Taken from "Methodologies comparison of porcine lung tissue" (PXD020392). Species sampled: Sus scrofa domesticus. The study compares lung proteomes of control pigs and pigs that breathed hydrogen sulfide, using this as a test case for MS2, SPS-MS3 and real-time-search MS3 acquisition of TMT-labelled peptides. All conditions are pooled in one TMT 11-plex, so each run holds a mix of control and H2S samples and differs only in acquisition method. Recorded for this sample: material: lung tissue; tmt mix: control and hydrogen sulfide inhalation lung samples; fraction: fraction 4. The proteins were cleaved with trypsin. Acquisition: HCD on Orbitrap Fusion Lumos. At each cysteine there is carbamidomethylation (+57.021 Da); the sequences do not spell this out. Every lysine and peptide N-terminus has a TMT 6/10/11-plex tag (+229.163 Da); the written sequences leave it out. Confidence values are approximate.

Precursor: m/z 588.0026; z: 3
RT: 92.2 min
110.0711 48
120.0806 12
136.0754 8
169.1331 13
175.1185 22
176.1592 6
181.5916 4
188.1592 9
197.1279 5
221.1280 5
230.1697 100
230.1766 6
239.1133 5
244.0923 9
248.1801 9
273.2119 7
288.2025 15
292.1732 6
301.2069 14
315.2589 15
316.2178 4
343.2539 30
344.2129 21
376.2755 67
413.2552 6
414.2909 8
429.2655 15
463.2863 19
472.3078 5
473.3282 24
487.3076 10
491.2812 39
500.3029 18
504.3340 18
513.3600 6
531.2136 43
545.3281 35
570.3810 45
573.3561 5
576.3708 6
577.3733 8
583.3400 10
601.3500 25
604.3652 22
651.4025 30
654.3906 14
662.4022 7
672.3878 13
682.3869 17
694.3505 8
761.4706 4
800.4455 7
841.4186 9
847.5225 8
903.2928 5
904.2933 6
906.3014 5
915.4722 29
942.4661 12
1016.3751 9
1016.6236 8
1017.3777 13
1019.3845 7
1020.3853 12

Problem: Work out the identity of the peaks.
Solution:
imm(F)	120.0806
intact tag	230.1697
a1	273.2119
b1	301.2069
y1	376.2755
b2	429.2655
a3	472.3078
y2-NH3	487.3076
b3	500.3029
y2	504.3340
a4	573.3561
b4-H2O	583.3400
b4	601.3500
y3	651.4025
b5	672.3878
b6	800.4455
y5	847.5225
b7	915.4722

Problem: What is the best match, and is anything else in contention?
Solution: AQATAQDPVFQK - 0.99

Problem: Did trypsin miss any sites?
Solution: Zero.

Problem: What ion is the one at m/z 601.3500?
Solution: The signal at m/z 601.3500 is annotated b4: the first 4 residues (AQAT), charge 1+.

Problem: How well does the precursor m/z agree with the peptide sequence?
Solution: Error +1.9 ppm vs. calculated m/z 588.0015.